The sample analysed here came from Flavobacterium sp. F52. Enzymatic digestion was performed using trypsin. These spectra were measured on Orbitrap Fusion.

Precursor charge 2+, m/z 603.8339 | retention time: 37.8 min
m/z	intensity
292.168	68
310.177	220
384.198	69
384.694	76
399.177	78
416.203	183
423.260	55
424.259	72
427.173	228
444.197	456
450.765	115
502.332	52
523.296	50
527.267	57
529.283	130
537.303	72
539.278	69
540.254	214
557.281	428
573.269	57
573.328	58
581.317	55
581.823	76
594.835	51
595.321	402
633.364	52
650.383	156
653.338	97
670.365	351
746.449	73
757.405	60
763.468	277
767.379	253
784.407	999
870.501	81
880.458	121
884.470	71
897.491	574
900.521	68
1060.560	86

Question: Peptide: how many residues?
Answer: Length: 10 residues.

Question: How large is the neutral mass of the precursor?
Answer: The calculation (m/z − 1.00728) × 2 returns 1205.653 Da.

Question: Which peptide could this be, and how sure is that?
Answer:
#1 QLDSLLNIYK - probable

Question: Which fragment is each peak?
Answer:
* 310.177 = y2
* 423.260 = y3
* 537.303 = y4
* 650.383 = y5
* 763.468 = y6
* 557.281 = b5
* 670.365 = b6
* 784.407 = b7
* 897.491 = b8
* 1060.560 = b9
* 633.364 = y5-NH3
* 746.449 = y6-NH3
* 427.173 = b4-NH3
* 539.278 = b5-H2O
* 540.254 = b5-NH3
* 653.338 = b6-NH3
* 767.379 = b7-NH3
* 880.458 = b8-NH3
* 594.835 = precursor-H2O++
* 595.321 = precursor-NH3++

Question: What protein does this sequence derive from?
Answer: Cytochrome c assembly protein (NU08_2323, A0A444VYS5, Flavobacterium anhuiense), residues 522 to 531.